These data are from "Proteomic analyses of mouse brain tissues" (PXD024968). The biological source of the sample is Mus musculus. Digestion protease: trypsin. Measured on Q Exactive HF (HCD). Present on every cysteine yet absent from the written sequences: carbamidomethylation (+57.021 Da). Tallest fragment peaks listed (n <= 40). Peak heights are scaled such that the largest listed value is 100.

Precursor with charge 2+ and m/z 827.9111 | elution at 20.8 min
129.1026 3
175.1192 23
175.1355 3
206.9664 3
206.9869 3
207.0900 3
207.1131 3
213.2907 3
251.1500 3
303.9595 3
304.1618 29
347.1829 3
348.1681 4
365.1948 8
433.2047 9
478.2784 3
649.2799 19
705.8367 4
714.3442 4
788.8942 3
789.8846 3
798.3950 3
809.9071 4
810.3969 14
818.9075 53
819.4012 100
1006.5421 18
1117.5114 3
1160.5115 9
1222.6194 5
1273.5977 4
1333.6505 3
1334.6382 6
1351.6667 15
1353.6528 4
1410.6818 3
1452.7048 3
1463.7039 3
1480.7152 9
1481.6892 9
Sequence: QVHISGIRDSEEER
Confidence: 0.99
Mods: none
Molecular formula: C67H111N23O26
Mass error: +0.4 ppm
Intensity explained: 82%
From protein: Myomesin-1 (Myom1, Q62234)
Location: 156-169
Protein's organism: Mus musculus
Assignments:
| m/z | ion |
|---|---|
| 175.1192 | y1 |
| 251.1500 | HI internal |
| 304.1618 | y2 |
| 347.1829 | b3-H2O |
| 348.1681 | b3-NH3 |
| 365.1948 | b3 |
| 433.2047 | y3 |
| 478.2784 | b4 |
| 649.2799 | y5 |
| 705.8367 | y12-NH3 2+ |
| 714.3442 | y12 2+ |
| 818.9075 | precursor-H2O 2+ |
| 819.4012 | precursor-NH3 2+ |
| 1006.5421 | b9 |
| 1160.5115 | y10-NH3 |
| 1222.6194 | b11 |
| 1273.5977 | y11-NH3 |
| 1333.6505 | b12-H2O |
| 1334.6382 | b12-NH3 |
| 1351.6667 | b12 |
| 1452.7048 | a13 |
| 1480.7152 | b13 |